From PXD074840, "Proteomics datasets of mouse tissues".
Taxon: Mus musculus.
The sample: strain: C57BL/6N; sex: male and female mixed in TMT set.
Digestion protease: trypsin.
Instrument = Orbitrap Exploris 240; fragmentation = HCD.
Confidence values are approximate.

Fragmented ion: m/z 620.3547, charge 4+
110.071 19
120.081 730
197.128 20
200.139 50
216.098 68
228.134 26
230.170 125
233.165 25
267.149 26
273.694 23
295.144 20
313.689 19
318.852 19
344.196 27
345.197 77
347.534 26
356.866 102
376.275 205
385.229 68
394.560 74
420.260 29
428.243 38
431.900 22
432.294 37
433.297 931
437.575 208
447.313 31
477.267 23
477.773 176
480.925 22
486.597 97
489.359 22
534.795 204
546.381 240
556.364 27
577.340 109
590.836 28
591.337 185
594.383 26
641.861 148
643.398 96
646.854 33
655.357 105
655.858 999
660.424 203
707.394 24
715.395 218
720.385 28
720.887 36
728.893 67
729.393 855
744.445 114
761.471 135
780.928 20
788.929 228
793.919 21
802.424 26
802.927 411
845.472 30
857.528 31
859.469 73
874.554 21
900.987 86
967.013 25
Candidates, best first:
* [TMT6plex]-DHK[TMT6plex]DNLEFFLTNLGK[TMT6plex], secure
Mods: a TMT 6/10/11-plex tag on the N-terminus, a TMT 6/10/11-plex tag on K3 and a TMT 6/10/11-plex tag on K15 | Chemical formula: C105[13C]12H183N24[15N]3O31 | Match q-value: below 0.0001 | Taxon: Mus musculus
Peak identities:
376.275	y1
433.297	y2
546.381	y3
273.694	y3^2
660.424	y4
761.471	y5
874.554	y6
345.197	b1
420.260	b3^2
477.773	b4^2
318.852	b4^3
534.795	b5^2
356.866	b5^3
591.337	b6^2
394.560	b6^3
655.858	b7^2
437.575	b7^3
729.393	b8^2
486.597	b8^3
802.927	b9^2
859.469	b10^2
967.013	b12^2
643.398	y4-NH3
744.445	y5-NH3
857.528	y6-NH3
646.854	b7-H2O^2
720.385	b8-H2O^2
793.919	b9-H2O^2
900.987	b11-H2O^2
200.139	int. NL-CO
216.098	int. TN
228.134	int. NL
267.149	int. FF-CO
295.144	int. FF
110.071	imm H
120.081	imm F
230.170	cleaved tag
720.887	b8-H2O^2 isotope